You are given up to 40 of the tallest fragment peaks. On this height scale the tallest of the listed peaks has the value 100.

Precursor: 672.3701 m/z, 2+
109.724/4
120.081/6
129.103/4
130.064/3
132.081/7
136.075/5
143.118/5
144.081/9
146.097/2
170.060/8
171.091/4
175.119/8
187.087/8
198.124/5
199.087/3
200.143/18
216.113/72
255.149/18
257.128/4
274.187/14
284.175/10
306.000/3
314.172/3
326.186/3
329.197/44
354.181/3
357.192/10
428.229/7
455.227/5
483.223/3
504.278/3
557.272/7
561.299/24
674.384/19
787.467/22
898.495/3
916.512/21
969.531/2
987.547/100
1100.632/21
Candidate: [Carbamidomethyl]-WIAELLGTEVR
Reliability: probable
Alternatives: none found
Molecular formula: C61H98N16O18
Monoisotopic mass: 1342.7245 Da
Mass error: +0.9 ppm
Neutral mass: 1342.726 Da
Stretches of unproven order: T8-E9
Explained peaks: 987.547 (y9+); 216.113 (a1+); 329.197 (a2+); 561.299 (y5+); 787.467 (y7+); 1100.632 (y10+); 916.512 (y8+); 674.384 (y6+); 274.187 (y2+); 357.192 (b2+); 175.119 (y1+); 557.272 (b4+); 428.229 (b3+); 504.278 (y4+); 314.172 (int IAE); 898.495 (y8-H2O+); 969.531 (y9-H2O+)

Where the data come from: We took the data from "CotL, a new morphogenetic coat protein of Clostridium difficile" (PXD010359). Species sampled: Clostridioides difficile 630. Experimental condition: strain: 630; material: spores; extract: total spore proteins, urea 8 M. Protease: trypsin. The instrument in this experiment was Q Exactive HF; ions were fragmented by HCD.